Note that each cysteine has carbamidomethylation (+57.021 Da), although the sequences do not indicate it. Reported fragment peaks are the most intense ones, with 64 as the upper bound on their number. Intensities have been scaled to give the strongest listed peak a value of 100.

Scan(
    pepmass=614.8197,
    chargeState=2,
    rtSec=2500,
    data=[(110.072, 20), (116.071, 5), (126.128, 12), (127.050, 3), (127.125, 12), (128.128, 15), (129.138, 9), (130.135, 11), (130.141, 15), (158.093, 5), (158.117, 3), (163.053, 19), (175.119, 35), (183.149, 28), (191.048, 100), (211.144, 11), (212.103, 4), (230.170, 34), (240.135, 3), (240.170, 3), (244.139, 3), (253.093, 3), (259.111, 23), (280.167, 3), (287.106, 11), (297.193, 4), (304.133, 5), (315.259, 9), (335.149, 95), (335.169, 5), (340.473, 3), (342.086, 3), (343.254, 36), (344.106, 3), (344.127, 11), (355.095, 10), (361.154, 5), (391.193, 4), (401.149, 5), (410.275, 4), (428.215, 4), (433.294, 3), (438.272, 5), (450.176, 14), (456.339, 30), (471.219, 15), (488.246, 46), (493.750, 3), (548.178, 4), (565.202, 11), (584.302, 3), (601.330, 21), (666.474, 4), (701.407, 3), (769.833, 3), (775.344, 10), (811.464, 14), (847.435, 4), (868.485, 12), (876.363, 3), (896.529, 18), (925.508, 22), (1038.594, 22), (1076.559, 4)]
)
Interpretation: (+43.01)-M(+15.99)IGGPILPSER (prob. 0.99)
Mods: carbamylation on the N-terminus and oxidation on M1 | Mass error: -2.7 ppm | Intensity explained: 39% | Source protein: Alpha-aminoadipic semialdehyde dehydrogenase (ALDH7A1, P49419) | Residues the ladder does not order: P5-I6, S9-E10
Marked peaks:
  158.093 y1-NH3
  163.053 a1
  175.119 y1
  191.048 b1
  212.103 internal GGP
  240.135 b2-CH4SO
  304.133 b2
  361.154 b3
  391.193 y3
  471.219 y4-NH3
  488.246 y4
  584.302 y5-NH3
  601.330 y5
  811.464 y7
  868.485 y8
  925.508 y9
  1038.594 y10

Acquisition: The analysed material came from Homo sapiens. Conditions of this sample: strain: U1810; material: lung cancer cell line cells; time: 32 h after transfection; method: TMT-10plex, HiRIEF, Q Exactive. Proteolytic enzyme: trypsin. The fragmentation method was HCD.